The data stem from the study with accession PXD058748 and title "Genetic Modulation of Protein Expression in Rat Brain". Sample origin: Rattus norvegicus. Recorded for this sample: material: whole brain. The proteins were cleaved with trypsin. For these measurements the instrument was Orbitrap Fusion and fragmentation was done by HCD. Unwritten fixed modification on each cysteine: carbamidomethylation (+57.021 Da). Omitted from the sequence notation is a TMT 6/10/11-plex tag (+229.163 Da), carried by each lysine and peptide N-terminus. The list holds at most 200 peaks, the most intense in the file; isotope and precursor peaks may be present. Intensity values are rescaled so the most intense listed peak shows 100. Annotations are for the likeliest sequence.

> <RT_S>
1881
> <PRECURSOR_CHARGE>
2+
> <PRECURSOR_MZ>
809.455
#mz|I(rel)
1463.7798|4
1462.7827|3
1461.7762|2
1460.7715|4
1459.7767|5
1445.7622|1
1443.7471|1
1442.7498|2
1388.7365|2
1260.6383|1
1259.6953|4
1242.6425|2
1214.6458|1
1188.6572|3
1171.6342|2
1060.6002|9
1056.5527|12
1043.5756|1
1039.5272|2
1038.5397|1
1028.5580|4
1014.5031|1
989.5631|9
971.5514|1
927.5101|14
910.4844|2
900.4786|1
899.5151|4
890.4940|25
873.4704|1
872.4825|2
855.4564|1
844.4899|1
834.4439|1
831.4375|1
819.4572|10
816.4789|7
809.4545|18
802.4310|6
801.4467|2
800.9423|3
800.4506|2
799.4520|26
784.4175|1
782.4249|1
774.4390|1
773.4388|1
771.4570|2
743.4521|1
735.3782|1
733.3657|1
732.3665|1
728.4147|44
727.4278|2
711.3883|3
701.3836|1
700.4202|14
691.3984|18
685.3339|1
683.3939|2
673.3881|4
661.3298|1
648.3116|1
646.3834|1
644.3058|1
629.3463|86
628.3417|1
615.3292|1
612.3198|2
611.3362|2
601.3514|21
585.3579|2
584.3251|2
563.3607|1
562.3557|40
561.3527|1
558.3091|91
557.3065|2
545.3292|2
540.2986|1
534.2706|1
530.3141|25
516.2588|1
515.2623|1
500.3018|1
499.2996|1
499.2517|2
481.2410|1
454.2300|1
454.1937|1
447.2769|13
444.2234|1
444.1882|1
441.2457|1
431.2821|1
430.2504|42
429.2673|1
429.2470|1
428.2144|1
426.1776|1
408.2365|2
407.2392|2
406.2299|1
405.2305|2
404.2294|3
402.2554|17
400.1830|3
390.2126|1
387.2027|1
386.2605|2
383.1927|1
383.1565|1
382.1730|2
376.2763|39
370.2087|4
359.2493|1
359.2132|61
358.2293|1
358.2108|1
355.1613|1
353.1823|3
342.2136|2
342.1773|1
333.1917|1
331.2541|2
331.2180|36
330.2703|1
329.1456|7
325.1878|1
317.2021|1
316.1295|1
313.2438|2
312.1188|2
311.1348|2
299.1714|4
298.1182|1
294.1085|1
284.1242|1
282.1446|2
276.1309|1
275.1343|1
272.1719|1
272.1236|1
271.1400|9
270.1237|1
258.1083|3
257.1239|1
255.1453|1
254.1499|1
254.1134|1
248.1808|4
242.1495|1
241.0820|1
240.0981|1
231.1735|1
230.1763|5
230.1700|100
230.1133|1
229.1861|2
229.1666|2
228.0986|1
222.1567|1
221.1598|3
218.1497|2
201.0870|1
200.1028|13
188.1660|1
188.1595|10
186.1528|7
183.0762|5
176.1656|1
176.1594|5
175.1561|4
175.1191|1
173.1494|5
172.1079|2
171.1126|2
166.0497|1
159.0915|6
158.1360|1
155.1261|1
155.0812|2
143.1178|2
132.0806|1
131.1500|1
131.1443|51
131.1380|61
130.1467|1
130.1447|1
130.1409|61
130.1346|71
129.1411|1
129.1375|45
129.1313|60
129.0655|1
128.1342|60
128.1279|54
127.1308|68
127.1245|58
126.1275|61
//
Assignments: 126.1275 tag reporter, 127.1245 tag reporter, 127.1308 tag reporter, 128.1279 tag reporter, 128.1342 tag reporter, 129.1313 tag reporter, 129.1375 tag reporter, 129.1411 tag reporter, 130.1346 tag reporter, 130.1409 tag reporter, 130.1447 tag reporter, 130.1467 tag reporter, 131.1380 tag reporter, 131.1443 tag reporter, 131.1500 tag reporter, 143.1178 int(AV-CO), 159.0915 imm(W), 171.1126 int(AV), 172.1079 int(AQ-CO), 200.1028 int(AQ), 230.1133 int(QE-CO), 230.1700 cleaved tag, 231.1735 cleaved tag 13C, 240.0981 int(QE-H2O), 242.1495 int(AVA), 258.1083 int(QE), 271.1400 int(AQA), 298.1182 int(EW-H2O), 299.1714 int(QAV), 311.1348 int(AQE-H2O), 316.1295 int(EW), 329.1456 int(AQE), 331.2180 a1, 359.2132 b1, 359.2493 y1-NH3, 370.2087 int(AQAV), 376.2763 y1, 402.2554 a2, 426.1776 int(QEW-H2O), 428.2144 int(VAQE), 430.2504 b2, 444.1882 int(QEW), 530.3141 a3, 540.2986 b3-H2O, 545.3292 y2-NH3, 558.3091 b3, 562.3557 y2, 563.3607 y2 13C, 601.3514 a4, 611.3362 b4-H2O, 612.3198 b4-NH3, 629.3463 b4, 673.3881 y3-H2O, 691.3984 y3, 700.4202 a5, 711.3883 b5-NH3, 728.4147 b5, 771.4570 a6, 782.4249 b6-NH3, 799.4520 b6, 800.4506 b6 13C, 800.9423 p-NH3²⁺, 801.4467 y4-H2O, 802.4310 y4-NH3, 809.4545 p²⁺, 819.4572 y4, 872.4825 y5-H2O, 873.4704 y5-NH3, 890.4940 y5, 899.5151 a7, 910.4844 b7-NH3, 927.5101 b7, 971.5514 y6-H2O, 989.5631 y6, 1028.5580 a8, 1038.5397 b8-H2O, 1039.5272 b8-NH3, 1043.5756 y7-NH3, 1056.5527 b8, 1060.6002 y7, 1171.6342 y8-NH3, 1188.6572 y8, 1214.6458 a9, 1242.6425 b9, 1259.6953 y9
Ranking:
#1 EAQAVAQEWK, confident
PTMs: only the fixed ones; Formula: C67[13C]8H118N16[15N]2O21; Theoretical neutral mass: 1616.8928 Da; Matched intensity: 88%; Bonds covered: 9 of 9; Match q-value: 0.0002; Source protein: DIRAS family GTPase 1 (Diras1, D4A304); Position in protein: 134-143; Organism: Rattus norvegicus; Neutral mass: 1616.895 Da